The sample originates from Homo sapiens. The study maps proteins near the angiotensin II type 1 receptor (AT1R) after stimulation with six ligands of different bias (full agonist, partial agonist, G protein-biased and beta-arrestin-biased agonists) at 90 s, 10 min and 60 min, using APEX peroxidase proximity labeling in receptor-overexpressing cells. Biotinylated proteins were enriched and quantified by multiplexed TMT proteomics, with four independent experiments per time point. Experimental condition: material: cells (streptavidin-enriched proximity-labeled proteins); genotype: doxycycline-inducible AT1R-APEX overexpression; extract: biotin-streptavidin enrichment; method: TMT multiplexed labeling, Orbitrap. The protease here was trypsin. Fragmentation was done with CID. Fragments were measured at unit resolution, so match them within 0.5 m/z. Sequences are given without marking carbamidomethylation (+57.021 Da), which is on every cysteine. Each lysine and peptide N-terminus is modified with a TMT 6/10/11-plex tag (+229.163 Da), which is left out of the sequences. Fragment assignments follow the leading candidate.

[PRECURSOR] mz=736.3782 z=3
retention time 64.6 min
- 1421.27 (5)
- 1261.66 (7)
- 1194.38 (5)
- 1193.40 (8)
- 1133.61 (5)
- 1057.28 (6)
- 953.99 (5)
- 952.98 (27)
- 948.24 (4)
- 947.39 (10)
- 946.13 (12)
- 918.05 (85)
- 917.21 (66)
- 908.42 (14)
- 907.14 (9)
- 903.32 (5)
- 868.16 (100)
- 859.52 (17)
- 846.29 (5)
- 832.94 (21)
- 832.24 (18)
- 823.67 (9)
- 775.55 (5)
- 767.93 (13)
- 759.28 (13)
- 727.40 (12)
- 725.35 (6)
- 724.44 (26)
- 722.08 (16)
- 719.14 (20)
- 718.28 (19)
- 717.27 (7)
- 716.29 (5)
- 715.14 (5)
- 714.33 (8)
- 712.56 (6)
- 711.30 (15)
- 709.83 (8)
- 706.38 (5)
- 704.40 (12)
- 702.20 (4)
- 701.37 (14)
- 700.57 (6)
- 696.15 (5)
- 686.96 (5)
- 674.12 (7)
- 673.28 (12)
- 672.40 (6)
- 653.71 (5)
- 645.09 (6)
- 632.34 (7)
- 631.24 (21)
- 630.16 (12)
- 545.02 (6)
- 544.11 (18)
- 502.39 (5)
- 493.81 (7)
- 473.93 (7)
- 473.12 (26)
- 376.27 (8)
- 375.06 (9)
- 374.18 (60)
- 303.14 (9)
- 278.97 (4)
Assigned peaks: 374.18 [y3] | 473.12 [y4] | 544.11 [y5] | 673.28 [y6] | 946.13 [y8] | 630.16 [b4] | 759.28 [b5] | 846.29 [b6] | 947.39 [b7] | 1261.66 [b10] | 711.30 [b11^2] | 767.93 [b12^2] | 832.24 [b13^2] | 868.16 [b14^2] | 917.21 [b15^2] | 952.98 [b16^2] | 908.42 [b15-H2O^2] | 303.14 [y2 or a1] | 631.24 [b10^2 or y11^2] | 375.06 [y3+i] | 473.93 [y4+i] | 545.02 [y5+i] | 948.24 [b7+i]
Hits: {"TLSVESTGQECLEAVAQR": "high"}
Calculated mass: 2206.1103 Da
Error: +1.1 ppm
Intensity explained: 53%
Bonds covered: 11 of 17
Protein's organism: Homo sapiens
Order not fixed by the main ion series: T1-V4, G8-E10, Q17-R18